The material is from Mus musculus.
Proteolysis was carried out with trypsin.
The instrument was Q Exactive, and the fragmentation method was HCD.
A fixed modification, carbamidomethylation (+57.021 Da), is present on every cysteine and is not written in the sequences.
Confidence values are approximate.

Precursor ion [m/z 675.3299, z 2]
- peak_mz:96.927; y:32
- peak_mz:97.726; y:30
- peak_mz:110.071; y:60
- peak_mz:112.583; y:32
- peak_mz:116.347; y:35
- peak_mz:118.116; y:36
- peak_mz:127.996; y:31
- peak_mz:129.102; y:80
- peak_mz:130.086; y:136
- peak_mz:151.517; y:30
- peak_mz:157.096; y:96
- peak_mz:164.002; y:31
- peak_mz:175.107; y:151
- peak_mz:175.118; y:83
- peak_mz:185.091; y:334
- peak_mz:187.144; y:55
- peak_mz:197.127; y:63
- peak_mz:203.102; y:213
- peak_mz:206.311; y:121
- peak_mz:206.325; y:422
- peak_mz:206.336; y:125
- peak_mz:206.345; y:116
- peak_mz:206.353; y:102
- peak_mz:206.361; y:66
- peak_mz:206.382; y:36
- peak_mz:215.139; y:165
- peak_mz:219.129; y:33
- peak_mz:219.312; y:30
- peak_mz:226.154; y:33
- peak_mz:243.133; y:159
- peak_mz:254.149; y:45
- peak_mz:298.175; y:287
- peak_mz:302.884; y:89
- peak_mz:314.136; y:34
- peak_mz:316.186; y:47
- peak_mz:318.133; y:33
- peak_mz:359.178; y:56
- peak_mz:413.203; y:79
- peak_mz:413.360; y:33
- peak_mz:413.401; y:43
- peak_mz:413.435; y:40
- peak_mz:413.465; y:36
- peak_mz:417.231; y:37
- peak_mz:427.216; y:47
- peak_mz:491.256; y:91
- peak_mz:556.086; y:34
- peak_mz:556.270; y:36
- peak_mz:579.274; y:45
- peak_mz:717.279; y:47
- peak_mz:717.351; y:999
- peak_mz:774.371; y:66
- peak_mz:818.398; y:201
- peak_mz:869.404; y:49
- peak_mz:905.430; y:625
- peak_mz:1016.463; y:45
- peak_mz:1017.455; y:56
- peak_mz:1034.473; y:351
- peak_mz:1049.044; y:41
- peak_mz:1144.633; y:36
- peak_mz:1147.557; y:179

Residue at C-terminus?
R = arginine.

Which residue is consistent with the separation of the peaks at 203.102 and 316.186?
Gap: 113.084 | Match: leucine or isoleucine (L/I) | Residue mass: 113.084

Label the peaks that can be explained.
  175.118 y1 +R
  491.256 y5
  717.351 y7 +PE
  359.178 y7++
  818.398 y8 +T
  905.430 y9 +S
  1034.473 y10 +E
  1147.557 y11 +L
  203.102 b2 +TT
  316.186 b3 +L
  1016.463 y10-H2O
  185.091 b2-H2O
  298.175 b3-H2O
  427.216 b4-H2O
  175.107 a2
  187.144 int TL-CO
  197.127 int TL-H2O
  215.139 int TL
  243.133 int LE
  314.136 int PES

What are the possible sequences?
1) TTLESTPESASAR | 99%

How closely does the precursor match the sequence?
That is an error of -1.3 ppm, since the calculated m/z is 675.3308.

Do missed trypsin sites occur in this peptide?
No site was missed.